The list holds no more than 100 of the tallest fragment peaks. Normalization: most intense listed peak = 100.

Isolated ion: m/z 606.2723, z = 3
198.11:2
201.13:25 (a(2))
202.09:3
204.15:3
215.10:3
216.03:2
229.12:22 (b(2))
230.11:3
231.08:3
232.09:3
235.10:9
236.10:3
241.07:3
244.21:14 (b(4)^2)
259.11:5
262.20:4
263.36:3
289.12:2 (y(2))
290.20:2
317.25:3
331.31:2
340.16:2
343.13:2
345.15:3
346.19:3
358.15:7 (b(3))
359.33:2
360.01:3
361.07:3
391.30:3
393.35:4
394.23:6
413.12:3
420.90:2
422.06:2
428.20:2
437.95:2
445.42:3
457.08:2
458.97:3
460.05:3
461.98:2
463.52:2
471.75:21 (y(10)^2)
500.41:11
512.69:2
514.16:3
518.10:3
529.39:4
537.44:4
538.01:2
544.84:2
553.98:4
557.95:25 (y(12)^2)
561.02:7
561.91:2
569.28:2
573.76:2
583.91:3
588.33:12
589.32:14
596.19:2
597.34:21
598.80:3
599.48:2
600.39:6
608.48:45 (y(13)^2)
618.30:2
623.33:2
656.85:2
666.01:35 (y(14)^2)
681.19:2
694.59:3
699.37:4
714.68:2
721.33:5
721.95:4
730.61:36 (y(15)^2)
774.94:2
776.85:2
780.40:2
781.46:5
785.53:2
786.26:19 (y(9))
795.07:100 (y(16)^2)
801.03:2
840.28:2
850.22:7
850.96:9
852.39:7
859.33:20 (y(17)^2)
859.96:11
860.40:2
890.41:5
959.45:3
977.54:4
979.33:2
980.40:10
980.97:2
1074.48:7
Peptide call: VEEEDTGDRPGASGAGNR
P(correct): 0.98
Other possibilities: none in contention
Mass error: -1.8 ppm; Backbone bonds with an ion: 9 of 17; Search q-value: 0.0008; Residues whose order the peaks leave open: G7-D8, P10-G16, N17-R18

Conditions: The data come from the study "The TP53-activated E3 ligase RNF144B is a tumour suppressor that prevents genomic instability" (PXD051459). The material is from Mus musculus. Sample conditions: material: oncogene-expressing (E1A, HRas G12V) mouse embryonic fibroblasts; genotype: Rnf144b knockdown (shRNA); medium: DMEM with 10% FBS. Enzymatic digestion was performed using trypsin. Measured on Orbitrap Eclipse (HCD). Fragment m/z values are accurate only to about 0.5.